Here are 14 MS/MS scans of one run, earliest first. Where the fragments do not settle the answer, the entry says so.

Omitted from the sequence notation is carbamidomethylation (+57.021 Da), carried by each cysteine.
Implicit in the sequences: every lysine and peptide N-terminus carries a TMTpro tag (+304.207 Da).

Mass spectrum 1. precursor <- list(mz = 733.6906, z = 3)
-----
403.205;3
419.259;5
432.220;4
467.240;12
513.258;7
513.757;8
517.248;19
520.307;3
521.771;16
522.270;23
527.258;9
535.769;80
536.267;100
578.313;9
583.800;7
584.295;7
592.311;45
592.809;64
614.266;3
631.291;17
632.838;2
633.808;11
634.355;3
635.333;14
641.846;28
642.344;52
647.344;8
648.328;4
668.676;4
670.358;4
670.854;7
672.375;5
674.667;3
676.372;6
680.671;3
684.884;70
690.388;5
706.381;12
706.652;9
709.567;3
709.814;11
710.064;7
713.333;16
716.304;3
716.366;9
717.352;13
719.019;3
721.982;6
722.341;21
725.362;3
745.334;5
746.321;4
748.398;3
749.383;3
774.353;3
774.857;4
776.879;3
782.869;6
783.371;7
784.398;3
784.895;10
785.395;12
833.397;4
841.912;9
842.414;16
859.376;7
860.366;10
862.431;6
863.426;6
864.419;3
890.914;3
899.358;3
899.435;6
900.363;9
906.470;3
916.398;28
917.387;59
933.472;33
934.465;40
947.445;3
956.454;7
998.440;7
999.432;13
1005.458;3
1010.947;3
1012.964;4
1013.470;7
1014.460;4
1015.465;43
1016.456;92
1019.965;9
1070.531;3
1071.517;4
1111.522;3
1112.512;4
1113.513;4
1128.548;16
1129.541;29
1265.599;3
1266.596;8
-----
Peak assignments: 536.267 [b7++ isotope]; 1016.456 [y9+]; 535.769 [b7++]; 592.809 [b8++ isotope]; 917.387 [y8+]; 592.311 [b8++]; 933.472 [b6+]; 1129.541 [y10+]; 641.846 [b9++]; 517.248 [y4+]; 631.291 [y5+]; 842.414 [b13++ isotope]; 999.432 [y9-NH3+]; 785.395 [b12++ isotope]; 633.808 [y11++]; 784.895 [b12++]; 860.366 [y7+]; 900.363 [y8-NH3+]; 527.258 [b7-NH3++]; 841.912 [b13++]; 1266.596 [y11+]; 783.371 [y14++]; 583.800 [b8-NH3++]; 1013.470 [b16++ isotope]; 862.431 [b5+]; 419.259 [b1+]; 833.397 [b13-NH3++]; 774.857 [y14-NH3++]; 1113.513 [y10-NH3+ isotope]; 1012.964 [b16++]; 746.321 [y6+]; 670.358 [b10++]; 1112.512 [y10-NH3+]; 520.307 [b2+]; 1070.531 [b7+]; 634.355 [b3+]; 748.398 [b4+]; 890.914 [y16++]; 403.205 [y3+]; 614.266 [y5-NH3+]; 947.445 [b15-NH3++]; 632.838 [b9-H2O++]
Proposed sequence: NTNNNAHIVGNN[Deamidated]NNNNR
Certainty: moderate
Alternatives: NTNNNAHIVGN[Deamidated]NNNNNR (very low)

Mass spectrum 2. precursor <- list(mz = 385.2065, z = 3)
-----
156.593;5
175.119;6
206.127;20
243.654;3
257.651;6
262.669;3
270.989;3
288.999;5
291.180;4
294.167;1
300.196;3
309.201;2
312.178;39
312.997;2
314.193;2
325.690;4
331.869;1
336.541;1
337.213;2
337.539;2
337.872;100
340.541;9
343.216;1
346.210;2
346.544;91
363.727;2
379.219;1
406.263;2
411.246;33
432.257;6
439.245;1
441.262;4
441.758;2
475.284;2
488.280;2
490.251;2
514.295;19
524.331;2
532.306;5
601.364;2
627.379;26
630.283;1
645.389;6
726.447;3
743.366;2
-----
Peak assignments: 312.178 [y2+]; 411.246 [y3+]; 206.127 [y3++]; 175.119 [y1+]; 645.389 [b4-H3PO4+]; 532.306 [b3-H3PO4+]; 156.593 [y2++]; 441.262 [b6-H3PO4++]; 325.690 [y6-H3PO4++]; 291.180 [y5++]; 262.669 [y4++]; 524.331 [y4+]; 406.263 [b1+]; 475.284 [b2-H3PO4+]; 490.251 [b6++]; 743.366 [b4+]; 630.283 [b3+]; 294.167 [y2-H2O+]
Proposed sequence: TS[Phospho]GLVHR
Certainty: very high

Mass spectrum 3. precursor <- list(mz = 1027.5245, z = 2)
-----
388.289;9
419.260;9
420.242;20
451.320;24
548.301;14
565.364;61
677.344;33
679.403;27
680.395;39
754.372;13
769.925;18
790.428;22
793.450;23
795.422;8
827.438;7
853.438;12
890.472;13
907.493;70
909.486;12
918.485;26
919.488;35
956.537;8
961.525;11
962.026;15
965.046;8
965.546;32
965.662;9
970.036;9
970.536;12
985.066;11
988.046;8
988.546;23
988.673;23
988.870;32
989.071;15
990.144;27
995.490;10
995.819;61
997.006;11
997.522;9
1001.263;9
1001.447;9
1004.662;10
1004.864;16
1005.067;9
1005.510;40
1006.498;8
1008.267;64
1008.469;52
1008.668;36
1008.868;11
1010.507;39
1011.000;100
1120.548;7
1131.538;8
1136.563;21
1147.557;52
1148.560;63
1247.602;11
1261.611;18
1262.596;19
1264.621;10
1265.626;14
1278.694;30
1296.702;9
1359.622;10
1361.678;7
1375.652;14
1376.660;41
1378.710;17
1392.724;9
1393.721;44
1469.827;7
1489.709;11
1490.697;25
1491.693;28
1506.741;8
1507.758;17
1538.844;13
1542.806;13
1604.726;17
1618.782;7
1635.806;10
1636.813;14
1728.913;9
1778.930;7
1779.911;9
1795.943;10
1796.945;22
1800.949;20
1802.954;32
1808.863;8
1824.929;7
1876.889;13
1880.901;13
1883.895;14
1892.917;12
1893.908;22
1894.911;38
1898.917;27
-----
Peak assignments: 907.493 [y5+]; 1148.560 [b7+ isotope]; 565.364 [y2+]; 1147.557 [b7+]; 677.344 [b3+]; 679.403 [y3+]; 918.485 [b5+]; 451.320 [y1+]; 793.450 [y4+]; 790.428 [b4+]; 1136.563 [y7+]; 1261.611 [b8+]; 1265.626 [y8+ isotope]; 1636.813 [y11+ isotope]; 548.301 [b2+]; 1375.652 [b9+]; 890.472 [y5-NH3+]; 1247.602 [y8-NH3+]; 1635.806 [y11+]; 1264.621 [y8+]; 419.260 [b1+]; 1506.741 [y10+]
Proposed sequence: NEELQNN[Deamidated]NNNNK
Certainty: very high

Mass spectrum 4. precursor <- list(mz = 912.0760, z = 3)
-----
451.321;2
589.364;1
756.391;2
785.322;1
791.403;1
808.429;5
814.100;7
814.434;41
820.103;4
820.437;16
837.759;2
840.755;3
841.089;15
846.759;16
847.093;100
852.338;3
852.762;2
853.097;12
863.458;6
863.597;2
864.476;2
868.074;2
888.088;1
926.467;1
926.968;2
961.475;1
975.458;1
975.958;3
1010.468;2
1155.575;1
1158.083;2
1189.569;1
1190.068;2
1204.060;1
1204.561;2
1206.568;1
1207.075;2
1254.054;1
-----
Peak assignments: 975.958 [b10++ isotope]; 756.391 [b7++]; 451.321 [y1+]; 975.458 [b10++]; 785.322 [y3+]; 926.467 [b10-H3PO4++]
Proposed sequence: NKEENCQS[Phospho]RDS[Phospho]S[Phospho]K
Certainty: low

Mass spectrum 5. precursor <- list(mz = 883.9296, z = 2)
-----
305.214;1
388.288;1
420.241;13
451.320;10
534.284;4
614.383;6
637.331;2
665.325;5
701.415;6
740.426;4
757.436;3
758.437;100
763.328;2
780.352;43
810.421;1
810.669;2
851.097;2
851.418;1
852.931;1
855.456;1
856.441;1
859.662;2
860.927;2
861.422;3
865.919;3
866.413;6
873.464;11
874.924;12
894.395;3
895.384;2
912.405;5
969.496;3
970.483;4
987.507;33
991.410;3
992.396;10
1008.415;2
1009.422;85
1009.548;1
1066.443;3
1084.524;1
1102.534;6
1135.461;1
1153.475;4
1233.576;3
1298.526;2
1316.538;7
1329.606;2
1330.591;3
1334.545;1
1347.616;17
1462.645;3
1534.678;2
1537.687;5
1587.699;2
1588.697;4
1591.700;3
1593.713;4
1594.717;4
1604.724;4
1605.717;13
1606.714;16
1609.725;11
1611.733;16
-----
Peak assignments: 758.437 [y4+]; 1009.422 [b6+]; 780.352 [b4+]; 987.507 [y6+]; 1347.616 [y9+]; 420.241 [b1+]; 874.924 [precursor-H2O++]; 873.464 [y5+]; 451.320 [y1+]; 992.396 [b6-NH3+]; 1316.538 [b9+]; 614.383 [y2+]; 1102.534 [y7+]; 701.415 [y3+]; 665.325 [b3+]; 970.483 [y6-NH3+]; 740.426 [y4-H2O+]; 1153.475 [b8+]; 534.284 [b2+]; 894.395 [b5+]; 1066.443 [b7+]; 969.496 [y6-H2O+]; 1233.576 [y8+]; 1330.591 [y9-NH3+]; 991.410 [b6-H2O+]; 1298.526 [b9-H2O+]; 763.328 [b4-NH3+]; 637.331 [a3+]; 1329.606 [y9-H2O+]; 856.441 [y5-NH3+]; 305.214 [tag ion]; 1135.461 [b8-H2O+]; 855.456 [y5-H2O+]; 1084.524 [y7-H2O+]
Proposed sequence: DNMDNN[Deamidated]GSYK
Certainty: very high

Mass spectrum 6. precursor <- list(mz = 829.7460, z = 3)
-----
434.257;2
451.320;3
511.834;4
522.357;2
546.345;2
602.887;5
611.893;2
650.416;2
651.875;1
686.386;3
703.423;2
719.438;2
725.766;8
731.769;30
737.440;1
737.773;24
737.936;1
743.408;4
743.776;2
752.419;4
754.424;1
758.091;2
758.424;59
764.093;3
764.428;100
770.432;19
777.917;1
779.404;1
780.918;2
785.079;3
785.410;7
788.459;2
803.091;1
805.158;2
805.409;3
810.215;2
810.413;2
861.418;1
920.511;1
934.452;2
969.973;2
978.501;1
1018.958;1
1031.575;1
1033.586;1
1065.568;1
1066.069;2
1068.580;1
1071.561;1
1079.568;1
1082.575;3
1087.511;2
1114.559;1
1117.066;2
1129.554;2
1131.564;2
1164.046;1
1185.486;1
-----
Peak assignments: 602.887 [b5-H3PO4++]; 743.408 [b7-H3PO4++]; 511.834 [b3++]; 451.320 [y1+]; 686.386 [b6-H3PO4++]; 546.345 [b4-H3PO4++]; 522.357 [y2+]; 650.416 [y3+]; 934.452 [b10-H3PO4++]; 719.438 [y4-H2O+]; 1087.511 [y7-H3PO4+]; 969.973 [b11-H3PO4++]; 434.257 [b1+]; 1018.958 [b11++]; 978.501 [y11-H3PO4++]; 651.875 [b5++]; 920.511 [y6-H3PO4+]; 1185.486 [y7+]
Proposed sequence: EKRS[Phospho]LS[Phospho]NS[Phospho]SQAK
Certainty: low
Alternatives: EKRS[Phospho]LS[Phospho]NSS[Phospho]QAK (very low)

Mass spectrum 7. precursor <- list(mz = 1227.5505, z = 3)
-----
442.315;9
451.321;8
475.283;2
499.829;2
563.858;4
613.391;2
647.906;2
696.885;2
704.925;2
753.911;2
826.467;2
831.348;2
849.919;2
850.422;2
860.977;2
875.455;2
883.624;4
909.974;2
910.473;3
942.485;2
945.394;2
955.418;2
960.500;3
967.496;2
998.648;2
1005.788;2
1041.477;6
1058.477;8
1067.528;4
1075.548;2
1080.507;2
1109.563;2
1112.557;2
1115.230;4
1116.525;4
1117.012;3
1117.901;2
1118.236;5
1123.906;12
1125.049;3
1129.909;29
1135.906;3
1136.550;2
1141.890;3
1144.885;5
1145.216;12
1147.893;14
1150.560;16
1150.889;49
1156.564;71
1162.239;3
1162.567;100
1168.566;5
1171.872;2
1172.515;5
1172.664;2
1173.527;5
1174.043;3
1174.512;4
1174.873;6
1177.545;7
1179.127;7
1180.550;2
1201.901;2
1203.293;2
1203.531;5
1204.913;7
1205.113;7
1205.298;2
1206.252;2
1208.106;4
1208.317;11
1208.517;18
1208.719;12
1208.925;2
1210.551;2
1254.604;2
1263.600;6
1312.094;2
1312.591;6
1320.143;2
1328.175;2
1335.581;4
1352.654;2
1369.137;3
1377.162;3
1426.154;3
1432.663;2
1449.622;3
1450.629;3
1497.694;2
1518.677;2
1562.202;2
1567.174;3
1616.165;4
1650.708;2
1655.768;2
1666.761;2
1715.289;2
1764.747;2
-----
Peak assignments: 442.315 [y2++]; 1058.477 [b6+]; 451.321 [y1+]; 1312.591 [y16++ isotope]; 1173.527 [y14++]; 1172.515 [b7+]; 1116.525 [y13++]; 563.858 [y4++]; 883.624 [y2+]; 1067.528 [y13-H3PO4++]; 1335.581 [b8+]; 1450.629 [b9+ isotope]; 910.473 [y10-H3PO4++ isotope]; 960.500 [b6-H3PO4+]; 1449.622 [b9+]; 613.391 [y5++]; 499.829 [y3++]; 647.906 [y6-H3PO4++]; 909.974 [y10-H3PO4++]; 998.648 [y3+]; 1312.094 [y16++]; 875.455 [y9++]; 753.911 [y7++]; 945.394 [b5+]; 475.283 [b2-H3PO4+]; 704.925 [y7-H3PO4++]; 1666.761 [b12-H3PO4+]; 1650.708 [b11+]; 831.348 [b4+]; 1764.747 [b12+]; 826.467 [y9-H3PO4++]; 696.885 [y6++]
Proposed sequence: TS[Phospho]EENINYNSNNS[Phospho]NENS[Phospho]VQDKK
Certainty: moderate
Alternatives: T[Phospho]SEENINYNSNNS[Phospho]NENS[Phospho]VQDKK (very low)

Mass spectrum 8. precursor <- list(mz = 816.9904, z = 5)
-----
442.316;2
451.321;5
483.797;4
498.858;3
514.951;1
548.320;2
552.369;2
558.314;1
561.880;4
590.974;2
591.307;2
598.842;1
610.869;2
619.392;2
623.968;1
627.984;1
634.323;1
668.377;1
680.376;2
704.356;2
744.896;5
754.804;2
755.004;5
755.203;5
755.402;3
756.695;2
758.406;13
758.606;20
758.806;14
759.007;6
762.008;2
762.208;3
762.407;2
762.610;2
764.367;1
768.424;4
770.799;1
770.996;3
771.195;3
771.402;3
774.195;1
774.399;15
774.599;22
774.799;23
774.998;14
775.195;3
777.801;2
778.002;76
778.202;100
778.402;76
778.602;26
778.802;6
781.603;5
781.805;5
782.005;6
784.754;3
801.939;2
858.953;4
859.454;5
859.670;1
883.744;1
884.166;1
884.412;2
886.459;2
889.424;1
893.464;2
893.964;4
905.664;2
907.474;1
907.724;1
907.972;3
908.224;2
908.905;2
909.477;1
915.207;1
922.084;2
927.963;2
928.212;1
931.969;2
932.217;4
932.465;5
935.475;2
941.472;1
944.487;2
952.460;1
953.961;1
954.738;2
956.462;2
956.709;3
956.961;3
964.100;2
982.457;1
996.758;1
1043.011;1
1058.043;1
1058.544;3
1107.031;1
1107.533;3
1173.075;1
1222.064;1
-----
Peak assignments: 859.454 [b9++ isotope]; 744.896 [b7++]; 451.321 [y1+]; 483.797 [b3++]; 561.880 [y5-H3PO4++]; 858.953 [b9++]; 893.964 [b10-H3PO4++ isotope]; 498.858 [y3++]; 1058.544 [b13-H3PO4++ isotope]; 1107.533 [b13++ isotope]; 610.869 [y5++]; 442.316 [y2++]; 548.320 [b4++]; 893.464 [b10-H3PO4++]; 680.376 [b6++]; 619.392 [y6-H3PO4++]; 1058.043 [b13-H3PO4++]; 1107.031 [b13++]; 668.377 [y6++]; 598.842 [b5++]
Proposed sequence: NKDETYEIDS[Phospho]TVENDS[Phospho]HDGS[Phospho]LKK
Certainty: moderate
Alternatives: NKDETYEIDST[Phospho]VENDS[Phospho]HDGS[Phospho]LKK (very low)

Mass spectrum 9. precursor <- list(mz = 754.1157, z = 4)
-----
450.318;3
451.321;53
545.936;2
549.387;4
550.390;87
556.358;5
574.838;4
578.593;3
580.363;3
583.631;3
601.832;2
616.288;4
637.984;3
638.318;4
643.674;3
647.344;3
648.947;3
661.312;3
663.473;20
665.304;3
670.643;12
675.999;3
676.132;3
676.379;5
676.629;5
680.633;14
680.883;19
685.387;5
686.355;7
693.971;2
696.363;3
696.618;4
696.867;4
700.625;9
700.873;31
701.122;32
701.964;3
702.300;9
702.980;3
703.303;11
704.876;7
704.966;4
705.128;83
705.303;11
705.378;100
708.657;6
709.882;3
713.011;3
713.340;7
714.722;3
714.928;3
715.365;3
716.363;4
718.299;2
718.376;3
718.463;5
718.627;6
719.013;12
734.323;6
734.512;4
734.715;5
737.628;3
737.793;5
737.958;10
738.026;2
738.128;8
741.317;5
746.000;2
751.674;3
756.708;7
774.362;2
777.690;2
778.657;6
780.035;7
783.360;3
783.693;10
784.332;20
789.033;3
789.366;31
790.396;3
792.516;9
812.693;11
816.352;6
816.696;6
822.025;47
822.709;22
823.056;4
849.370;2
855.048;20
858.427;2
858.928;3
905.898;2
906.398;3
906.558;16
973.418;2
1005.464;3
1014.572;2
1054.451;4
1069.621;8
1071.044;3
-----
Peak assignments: 550.390 [y2+]; 451.321 [y1+]; 822.025 [b14+++]; 663.473 [y3+]; 855.048 [b15+++]; 784.332 [b13+++]; 906.558 [y5+]; 703.303 [b11+++]; 792.516 [y4+]; 1069.621 [y6+]; 741.317 [b12+++]; 574.838 [b5-H3PO4++]; 716.363 [b4-H3PO4+]; 1054.451 [b11++]; 648.947 [b10+++]; 647.344 [b3+]; 715.365 [b7-H3PO4++]; 1005.464 [b11-H3PO4++]
Proposed sequence: NNNS[Phospho]KNS[Phospho]S[Phospho]HLYNEIVK
Certainty: high

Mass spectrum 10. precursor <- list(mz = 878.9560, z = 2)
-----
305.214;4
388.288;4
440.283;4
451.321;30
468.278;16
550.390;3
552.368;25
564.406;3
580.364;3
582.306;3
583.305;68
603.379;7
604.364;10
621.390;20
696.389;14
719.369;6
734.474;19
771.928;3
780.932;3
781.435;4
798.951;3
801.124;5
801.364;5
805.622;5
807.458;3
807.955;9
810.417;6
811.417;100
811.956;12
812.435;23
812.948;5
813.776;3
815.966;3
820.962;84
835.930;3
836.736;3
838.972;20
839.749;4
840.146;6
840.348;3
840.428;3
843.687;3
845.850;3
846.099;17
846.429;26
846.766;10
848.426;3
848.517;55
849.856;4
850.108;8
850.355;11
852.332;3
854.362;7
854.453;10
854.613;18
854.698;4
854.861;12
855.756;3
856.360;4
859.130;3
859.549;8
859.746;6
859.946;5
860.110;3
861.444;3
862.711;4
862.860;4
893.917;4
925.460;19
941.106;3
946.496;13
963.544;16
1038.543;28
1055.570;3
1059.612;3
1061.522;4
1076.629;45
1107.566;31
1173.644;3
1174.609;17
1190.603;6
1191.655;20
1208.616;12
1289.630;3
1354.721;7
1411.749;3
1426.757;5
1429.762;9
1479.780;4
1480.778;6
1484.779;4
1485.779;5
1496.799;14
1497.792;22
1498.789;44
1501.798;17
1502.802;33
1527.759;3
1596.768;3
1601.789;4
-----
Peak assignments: 811.417 [b4+]; 583.305 [b2+]; 848.517 [y5-H3PO4+]; 1076.629 [y7-H3PO4+]; 1107.566 [b7-H3PO4+]; 451.321 [y1+]; 1038.543 [b6+]; 552.368 [y2+]; 1191.655 [y8-H3PO4+]; 621.390 [y3-H3PO4+]; 925.460 [b5+]; 734.474 [y4-H3PO4+]; 1174.609 [y7+]; 963.544 [y6-H3PO4+]; 468.278 [b1+]; 696.389 [b3+]; 946.496 [y5+]; 1208.616 [b8-H3PO4+]; 719.369 [y3+]; 305.214 [tag ion]; 1061.522 [y6+]; 440.283 [a1+]; 1289.630 [y8+]
Proposed sequence: YDLDNLS[Phospho]TK
Certainty: very high

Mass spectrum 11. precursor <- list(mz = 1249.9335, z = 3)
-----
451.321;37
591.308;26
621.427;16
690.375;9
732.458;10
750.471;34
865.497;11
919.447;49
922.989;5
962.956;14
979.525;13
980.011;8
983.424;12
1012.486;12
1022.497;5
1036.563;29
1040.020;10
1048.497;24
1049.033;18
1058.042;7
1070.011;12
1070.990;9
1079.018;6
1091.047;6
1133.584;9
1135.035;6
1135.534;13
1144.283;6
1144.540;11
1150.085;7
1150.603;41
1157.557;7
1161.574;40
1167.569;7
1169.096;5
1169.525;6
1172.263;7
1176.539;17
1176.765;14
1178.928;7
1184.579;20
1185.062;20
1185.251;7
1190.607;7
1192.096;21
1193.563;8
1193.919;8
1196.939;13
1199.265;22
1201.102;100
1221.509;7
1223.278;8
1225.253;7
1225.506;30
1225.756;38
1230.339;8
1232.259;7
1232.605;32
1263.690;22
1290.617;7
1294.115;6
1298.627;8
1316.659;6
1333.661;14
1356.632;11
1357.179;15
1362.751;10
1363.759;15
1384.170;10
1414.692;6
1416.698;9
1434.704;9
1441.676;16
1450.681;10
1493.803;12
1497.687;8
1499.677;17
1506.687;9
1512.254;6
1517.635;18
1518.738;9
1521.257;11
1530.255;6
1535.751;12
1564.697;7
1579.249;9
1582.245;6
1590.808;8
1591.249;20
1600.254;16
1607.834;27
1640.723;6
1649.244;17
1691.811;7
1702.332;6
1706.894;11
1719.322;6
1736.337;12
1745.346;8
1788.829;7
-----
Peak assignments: 919.447 [b6+]; 1150.603 [y8+]; 1161.574 [b8+]; 451.321 [y1+]; 750.471 [y4+]; 1232.605 [b9+]; 1036.563 [y7+]; 1607.834 [y12+]; 591.308 [b3+]; 1048.497 [b7+]; 1263.690 [y9+]; 1649.244 [b28++]; 1499.677 [b25++]; 621.427 [y3+]; 1600.254 [b28-H3PO4++]; 1363.759 [y10+ isotope]; 1333.661 [b10+]; 979.525 [y6+]; 1493.803 [y11+]; 1535.751 [b12+]; 1356.632 [b22++]; 865.497 [y5+]; 1144.540 [b8-NH3+]; 1706.894 [y13+]; 1450.681 [b25-H3PO4++]; 732.458 [y4-H2O+]; 1362.751 [y10+]; 1579.249 [y26++]; 1434.704 [b11+]; 1133.584 [y8-NH3+]; 1518.738 [b12-NH3+]; 1070.990 [b17++]; 690.375 [b4+]; 1416.698 [b11-H2O+]; 980.011 [y15++]; 1590.808 [y12-NH3+]; 1058.042 [y17-H3PO4++]; 1157.557 [y18++]; 1691.811 [b14-H3PO4+]; 1294.115 [y21++]; 1640.723 [b28-NH3++]; 1079.018 [b18-H3PO4++]; 1530.255 [y26-H3PO4++]
Proposed sequence: NGDVNDEIATTTSS[Phospho]N[Deamidated]HVNMVLNGNDEGIK
Certainty: low
Alternatives: NGDVNDEIATTTSS[Phospho]NHVNMVLNGNDEGIK selected as M+1 (very low); NGDVNDEIATTTS[Phospho]SNHVNMVLNGNDEGIK selected as M+1 (very low)

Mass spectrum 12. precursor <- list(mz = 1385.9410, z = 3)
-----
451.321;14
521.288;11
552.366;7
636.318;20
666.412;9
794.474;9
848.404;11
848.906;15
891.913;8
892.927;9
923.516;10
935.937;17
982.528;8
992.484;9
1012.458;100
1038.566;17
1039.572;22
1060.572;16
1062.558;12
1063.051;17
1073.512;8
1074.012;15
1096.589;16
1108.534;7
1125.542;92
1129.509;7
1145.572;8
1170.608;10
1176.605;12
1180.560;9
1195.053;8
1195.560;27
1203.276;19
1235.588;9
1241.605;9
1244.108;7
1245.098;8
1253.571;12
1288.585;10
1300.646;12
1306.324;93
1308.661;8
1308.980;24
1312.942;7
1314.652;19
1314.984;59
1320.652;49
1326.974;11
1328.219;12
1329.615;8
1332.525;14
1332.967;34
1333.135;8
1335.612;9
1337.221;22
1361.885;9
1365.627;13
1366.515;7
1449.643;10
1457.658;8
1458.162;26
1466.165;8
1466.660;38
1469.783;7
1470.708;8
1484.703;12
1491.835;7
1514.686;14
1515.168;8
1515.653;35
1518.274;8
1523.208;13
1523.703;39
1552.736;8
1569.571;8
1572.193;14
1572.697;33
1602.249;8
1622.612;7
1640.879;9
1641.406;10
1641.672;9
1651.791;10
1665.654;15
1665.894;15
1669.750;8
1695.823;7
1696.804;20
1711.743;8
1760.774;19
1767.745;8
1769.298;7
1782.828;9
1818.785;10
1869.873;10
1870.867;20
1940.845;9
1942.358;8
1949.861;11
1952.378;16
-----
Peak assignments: 1012.458 [b6+]; 1125.542 [b7+]; 1523.703 [y23-H3PO4++ isotope]; 1466.660 [b10-H2O+]; 1515.653 [y22++]; 1572.697 [y23++ isotope]; 1195.560 [y17++ isotope]; 1870.867 [y13+ isotope]; 636.318 [b3+]; 1060.572 [y6+]; 848.906 [y11++ isotope]; 1074.012 [y15++ isotope]; 1572.193 [y23++]; 451.321 [y1+]; 1523.208 [y23-H3PO4++]; 1484.703 [b10+]; 521.288 [b2+]; 848.404 [y11++]; 1869.873 [y13+]; 923.516 [y5+]; 1782.828 [y12+]; 666.412 [y3+]; 794.474 [y4+]; 1073.512 [y15++]; 891.913 [y12++]; 1195.053 [y17++]; 1129.509 [y16-NH3++]; 552.366 [y2+]; 1695.823 [y11+]
Proposed sequence: TDDFNDIPFN[Deamidated]S[Phospho]DNEYISSPEYMDHEQNTK selected as M+1
Certainty: low
Alternatives: TDDFNDIPFNS[Phospho]DNEYISSPEYMDHEQNTK selected as M+2 (very low); TDDFNDIPFNS[Phospho]DN[Deamidated]EYISSPEYMDHEQNTK selected as M+1 (very low)

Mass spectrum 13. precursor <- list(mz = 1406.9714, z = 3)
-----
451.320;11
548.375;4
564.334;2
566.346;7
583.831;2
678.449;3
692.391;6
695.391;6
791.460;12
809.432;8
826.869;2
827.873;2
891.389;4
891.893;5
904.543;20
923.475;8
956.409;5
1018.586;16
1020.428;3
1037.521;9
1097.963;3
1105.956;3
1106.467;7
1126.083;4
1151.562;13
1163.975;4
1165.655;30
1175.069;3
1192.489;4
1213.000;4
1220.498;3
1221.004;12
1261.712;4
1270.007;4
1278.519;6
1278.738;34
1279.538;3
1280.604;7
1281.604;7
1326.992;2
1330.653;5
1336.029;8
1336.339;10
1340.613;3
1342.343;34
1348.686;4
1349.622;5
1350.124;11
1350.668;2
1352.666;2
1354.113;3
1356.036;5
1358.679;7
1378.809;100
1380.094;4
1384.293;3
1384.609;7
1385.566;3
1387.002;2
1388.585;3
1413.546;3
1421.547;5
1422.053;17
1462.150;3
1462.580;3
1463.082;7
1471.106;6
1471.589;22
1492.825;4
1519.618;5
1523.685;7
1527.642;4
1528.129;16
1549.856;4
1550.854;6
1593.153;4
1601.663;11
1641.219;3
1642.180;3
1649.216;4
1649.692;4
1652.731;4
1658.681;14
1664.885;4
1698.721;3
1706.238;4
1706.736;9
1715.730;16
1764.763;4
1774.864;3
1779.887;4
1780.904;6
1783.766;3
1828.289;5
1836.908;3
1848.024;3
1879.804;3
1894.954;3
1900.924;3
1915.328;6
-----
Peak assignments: 1278.738 [b9+]; 1165.655 [b8+]; 904.543 [b6+]; 1422.053 [y23++ isotope]; 1018.586 [b7+]; 1151.562 [y7+]; 791.460 [b5+]; 451.320 [y1+]; 1037.521 [y6+]; 809.432 [y4+]; 923.475 [y5+]; 1106.467 [y16++ isotope]; 1281.604 [y8+ isotope]; 1463.082 [y24-NH3++ isotope]; 566.346 [y2+]; 1523.685 [y10+]; 1280.604 [y8+]; 1550.854 [b12+ isotope]; 1780.904 [b14+ isotope]; 692.391 [b4+]; 695.391 [y3+]; 1421.547 [y23++]; 891.893 [y12++ isotope]; 1828.289 [y30++]; 1664.885 [b13+]; 1779.887 [b14+]; 1652.731 [y11+]; 1527.642 [y25++]; 1549.856 [b12+]; 1764.763 [y12-NH3+]; 1492.825 [b11+]; 891.389 [y12++]; 1261.712 [b9-NH3+]; 1105.956 [y16++]; 1836.908 [b15+]; 1220.498 [y19++]; 1462.580 [y24-NH3++]; 1020.428 [y14++]; 564.334 [b3+]; 826.869 [y11++]
Proposed sequence: SATQVLNFLVN[Deamidated]GDDGGDGNEEEENEENNNNEDK
Certainty: very high

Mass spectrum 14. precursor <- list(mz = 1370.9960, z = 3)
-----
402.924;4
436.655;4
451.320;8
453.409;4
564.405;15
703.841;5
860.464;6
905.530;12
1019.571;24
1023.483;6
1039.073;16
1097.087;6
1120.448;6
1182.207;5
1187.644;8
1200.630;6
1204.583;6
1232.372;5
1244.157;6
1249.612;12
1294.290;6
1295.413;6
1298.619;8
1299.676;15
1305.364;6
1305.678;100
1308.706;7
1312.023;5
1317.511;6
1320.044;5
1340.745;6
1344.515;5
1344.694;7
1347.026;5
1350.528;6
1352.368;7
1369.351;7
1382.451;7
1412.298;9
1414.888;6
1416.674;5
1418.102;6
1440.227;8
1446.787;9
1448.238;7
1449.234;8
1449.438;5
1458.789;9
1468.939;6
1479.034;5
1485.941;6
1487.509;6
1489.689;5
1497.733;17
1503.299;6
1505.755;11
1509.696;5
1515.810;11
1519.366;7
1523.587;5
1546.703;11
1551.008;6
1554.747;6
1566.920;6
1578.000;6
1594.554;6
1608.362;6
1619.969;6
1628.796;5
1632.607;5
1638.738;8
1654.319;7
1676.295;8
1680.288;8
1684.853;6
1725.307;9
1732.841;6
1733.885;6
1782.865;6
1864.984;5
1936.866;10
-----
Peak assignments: 1019.571 [y6+]; 1039.073 [y13++]; 564.405 [y2+]; 905.530 [y5+]; 1515.810 [y11+]; 1458.789 [y10+]; 1446.787 [y20-H3PO4++]; 451.320 [y1+]; 1638.738 [b10+]; 1187.644 [y16-H3PO4++]; 1298.619 [b8-H3PO4+]; 1308.706 [y18-H3PO4++]; 1344.694 [y9-NH3+]; 1120.448 [b6+]; 1732.841 [y24-H3PO4++]; 1509.696 [b9+]
Proposed sequence: NES[Phospho]EFEYLLELS[Phospho]DKEGPNLDNPEDLK selected as M+1
Certainty: high

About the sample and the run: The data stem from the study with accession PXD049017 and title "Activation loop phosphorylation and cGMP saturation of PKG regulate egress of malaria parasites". Sample: Plasmodium falciparum 3D7. Peptides were generated by digestion with trypsin. Instrument: Orbitrap Eclipse; fragmentation: CID.